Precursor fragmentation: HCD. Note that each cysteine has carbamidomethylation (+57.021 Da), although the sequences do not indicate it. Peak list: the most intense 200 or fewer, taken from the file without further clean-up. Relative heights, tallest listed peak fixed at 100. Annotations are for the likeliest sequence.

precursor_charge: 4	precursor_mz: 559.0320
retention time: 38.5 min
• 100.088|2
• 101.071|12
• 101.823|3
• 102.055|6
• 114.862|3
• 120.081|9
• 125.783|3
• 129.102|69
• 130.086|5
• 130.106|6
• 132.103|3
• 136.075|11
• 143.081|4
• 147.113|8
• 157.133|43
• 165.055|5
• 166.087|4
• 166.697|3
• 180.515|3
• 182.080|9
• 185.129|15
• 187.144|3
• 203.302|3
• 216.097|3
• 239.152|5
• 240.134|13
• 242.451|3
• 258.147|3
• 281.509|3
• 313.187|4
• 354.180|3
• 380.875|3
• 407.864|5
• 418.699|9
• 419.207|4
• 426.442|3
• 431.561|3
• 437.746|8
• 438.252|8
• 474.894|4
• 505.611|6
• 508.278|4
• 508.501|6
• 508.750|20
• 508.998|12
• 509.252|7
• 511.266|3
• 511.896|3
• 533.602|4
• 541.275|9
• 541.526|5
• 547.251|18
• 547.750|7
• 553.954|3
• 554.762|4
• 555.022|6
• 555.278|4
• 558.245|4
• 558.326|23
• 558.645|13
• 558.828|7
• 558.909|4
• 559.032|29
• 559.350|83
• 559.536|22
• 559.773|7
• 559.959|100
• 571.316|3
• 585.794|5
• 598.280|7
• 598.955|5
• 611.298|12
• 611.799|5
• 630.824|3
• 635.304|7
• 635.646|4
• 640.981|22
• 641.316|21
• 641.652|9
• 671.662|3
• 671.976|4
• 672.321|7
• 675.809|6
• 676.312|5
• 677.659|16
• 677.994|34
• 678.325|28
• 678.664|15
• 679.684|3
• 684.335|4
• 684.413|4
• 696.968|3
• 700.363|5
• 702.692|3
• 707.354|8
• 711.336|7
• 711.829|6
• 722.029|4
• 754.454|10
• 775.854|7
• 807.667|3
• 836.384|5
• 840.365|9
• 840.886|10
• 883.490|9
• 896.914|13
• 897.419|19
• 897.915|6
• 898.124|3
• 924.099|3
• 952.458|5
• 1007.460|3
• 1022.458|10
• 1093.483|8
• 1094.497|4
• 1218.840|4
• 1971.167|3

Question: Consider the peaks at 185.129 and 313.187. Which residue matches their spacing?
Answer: Spacing 128.058 -> glutamine (Q), residue mass 128.059.

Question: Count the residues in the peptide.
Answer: Residues: 20.

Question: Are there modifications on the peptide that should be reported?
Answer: No, none to report.

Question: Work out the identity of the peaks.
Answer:
- 147.113: y1 +K
- 707.354: y6
- 354.180: y6²⁺
- 836.384: y7 +E
- 418.699: y7²⁺
- 1022.458: y9 +AD
- 1093.483: y10 +A
- 547.251: y10²⁺
- 611.298: y11²⁺ +K
- 407.864: y11³⁺
- 675.809: y12²⁺ +E
- 711.336: y13²⁺ +A
- 775.854: y14²⁺ +E
- 840.365: y15²⁺ +E
- 896.914: y16²⁺ +L
- 598.280: y16³⁺
- 640.981: y17³⁺ +K
- 541.275: y19⁴⁺ +LQ
- 185.129: b2 +AL
- 313.187: b3 +Q
- 883.490: b8
- 380.875: b10³⁺ +EK
- 129.102: y1-H2O
- 130.086: y1-NH3
- 952.458: y17-NH3²⁺
- 157.133: a2
- 559.032: precursor⁴⁺
- 101.071: immonium Q
- 102.055: immonium E
- 130.106: y1-H2O 13C
- 541.526: y19⁴⁺ 13C
- 547.750: y10²⁺ 13C
- 611.799: y11²⁺ 13C
- 641.316: y17³⁺ 13C
- 641.652: y17³⁺ 13C2
- 676.312: y12²⁺ 13C
- 897.419: y16²⁺ 13C
- 897.915: y16²⁺ 13C2

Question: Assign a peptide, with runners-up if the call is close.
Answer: ALQKLEEAEKAADESERGMK
ID confidence: confident, 99%